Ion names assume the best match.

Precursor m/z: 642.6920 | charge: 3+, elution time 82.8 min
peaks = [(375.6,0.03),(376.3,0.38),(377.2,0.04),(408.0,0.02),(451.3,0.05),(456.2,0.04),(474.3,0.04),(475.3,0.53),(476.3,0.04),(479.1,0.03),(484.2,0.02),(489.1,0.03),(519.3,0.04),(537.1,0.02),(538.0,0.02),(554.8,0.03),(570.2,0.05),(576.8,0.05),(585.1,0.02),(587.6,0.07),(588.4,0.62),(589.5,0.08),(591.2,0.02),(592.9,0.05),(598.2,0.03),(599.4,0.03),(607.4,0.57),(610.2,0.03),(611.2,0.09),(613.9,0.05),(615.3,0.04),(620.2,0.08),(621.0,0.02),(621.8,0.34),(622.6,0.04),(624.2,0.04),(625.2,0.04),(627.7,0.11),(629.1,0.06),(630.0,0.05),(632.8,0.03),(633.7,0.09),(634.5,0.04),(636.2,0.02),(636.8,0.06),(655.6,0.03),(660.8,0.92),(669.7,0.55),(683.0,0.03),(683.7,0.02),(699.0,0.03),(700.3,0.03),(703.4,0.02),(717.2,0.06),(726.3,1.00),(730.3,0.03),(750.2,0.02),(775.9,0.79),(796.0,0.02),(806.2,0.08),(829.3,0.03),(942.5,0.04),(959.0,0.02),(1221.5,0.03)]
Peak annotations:
m/z 376.3: y1 +K(tmt)
m/z 475.3: y2 +V
m/z 588.4: y3 +I
m/z 620.2: b9 2+
m/z 669.7: b10 2+ +V
m/z 726.3: b11 2+ +I
m/z 775.9: b12 2+ +V
m/z 611.2: b9-H2O 2+
m/z 660.8: b10-H2O 2+
m/z 377.2: y1 13C
m/z 476.3: y2 13C
m/z 589.5: y3 13C
Potential peptides: {"(tmt)-YEFPDGVDSVIVK(tmt)": "90%"}
Formula: C84[13C]8H142N16[15N]2O26
Calculated mass: 1925.0552 Da
Precursor error: -0.5 ppm
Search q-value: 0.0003
From protein: SID1 transmembrane family member 2 (Sidt2, Q8CIF6)
Residues: 176-188
Protein's organism: Mus musculus
Order not fixed by the main ion series: Y1-S9

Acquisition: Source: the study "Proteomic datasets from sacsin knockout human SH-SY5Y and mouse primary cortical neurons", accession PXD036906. The analysed material came from Mus musculus. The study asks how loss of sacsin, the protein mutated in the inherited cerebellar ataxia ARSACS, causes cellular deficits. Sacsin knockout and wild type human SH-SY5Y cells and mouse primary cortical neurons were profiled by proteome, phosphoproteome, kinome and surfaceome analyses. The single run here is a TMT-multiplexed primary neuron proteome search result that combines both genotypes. enzyme=trypsin. These are CID spectra. Fragment m/z values are accurate only to about 0.5.